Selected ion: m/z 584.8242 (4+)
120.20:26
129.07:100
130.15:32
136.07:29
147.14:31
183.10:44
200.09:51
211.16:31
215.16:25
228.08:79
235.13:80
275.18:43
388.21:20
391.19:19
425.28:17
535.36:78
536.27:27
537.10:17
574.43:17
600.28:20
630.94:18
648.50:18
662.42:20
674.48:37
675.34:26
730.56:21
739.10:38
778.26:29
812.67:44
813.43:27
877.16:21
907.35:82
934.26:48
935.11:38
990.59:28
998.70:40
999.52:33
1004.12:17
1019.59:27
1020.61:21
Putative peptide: LNLENEFESLKEELIFLKK - very strong
Modified residues: none; Elemental formula: C108H174N24O33; Mass error: +0.1 ppm; Share of listed intensity explained: 55%; Backbone bonds with an ion: 15 of 18; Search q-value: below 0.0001; Measured neutral mass: 2335.268 Da
Ions assigned:
120.20:26 "immonium F"
129.07:100 "y1-H2O"
130.15:32 "n/a"
136.07:29 "n/a"
147.14:31 "y1"
183.10:44 "n/a"
200.09:51 "a2"
211.16:31 "n/a"
215.16:25 "n/a"
228.08:79 "b2"
235.13:80 "n/a"
275.18:43 "y2"
388.21:20 "y3"
391.19:19 "n/a"
425.28:17 "n/a"
535.36:78 "y4"
536.27:27 "y4 iso1"
537.10:17 "n/a"
574.43:17 "y9++"
600.28:20 "n/a"
630.94:18 "y10++"
648.50:18 "y5"
662.42:20 "n/a"
674.48:37 "y11++"
675.34:26 "n/a"
730.56:21 "n/a"
739.10:38 "y12++"
778.26:29 "n/a"
812.67:44 "y13++"
813.43:27 "n/a"
877.16:21 "y14++"
907.35:82 "n/a"
934.26:48 "y15++"
935.11:38 "n/a"
990.59:28 "n/a"
998.70:40 "y16++"
999.52:33 "n/a"
1004.12:17 "n/a"
1019.59:27 "y8"
1020.61:21 "y8 iso1"

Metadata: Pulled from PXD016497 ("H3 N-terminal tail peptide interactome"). Sample from Xenopus laevis. Experimental condition: material: egg extract; extract: biotinylated H3.3 N-terminal tail peptide pull-down, streptavidin beads. Proteins were cut into peptides with trypsin. Instrument and fragmentation method: Orbitrap Fusion, HCD. MS2 resolution: low (0.5 m/z tolerance).